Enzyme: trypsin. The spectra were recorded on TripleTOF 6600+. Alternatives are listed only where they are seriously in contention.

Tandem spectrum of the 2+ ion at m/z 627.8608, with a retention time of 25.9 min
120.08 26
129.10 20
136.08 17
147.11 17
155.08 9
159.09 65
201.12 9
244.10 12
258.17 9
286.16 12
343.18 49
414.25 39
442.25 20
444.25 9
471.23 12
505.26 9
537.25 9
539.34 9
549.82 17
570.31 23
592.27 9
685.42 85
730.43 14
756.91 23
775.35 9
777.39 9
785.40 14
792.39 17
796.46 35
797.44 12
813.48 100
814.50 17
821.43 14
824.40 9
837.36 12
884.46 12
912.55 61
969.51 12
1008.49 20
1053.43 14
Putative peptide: VGWVQGPASLIK (90%)
Monoisotopic mass: 1253.7132 Da
Intensity explained: 60%
Cleavages seen: 5 of 11
Order not fixed by the main ion series: V1-G2, G6-I11
Assignments: 129.10 -> a2, 147.11 -> y1, 159.09 -> immonium W, 343.18 -> b3, 414.25 -> a4, 442.25 -> b4, 549.82 -> y10^2, 570.31 -> b5, 685.42 -> y7, 796.46 -> y8-NH3, 813.48 -> y8, 912.55 -> y9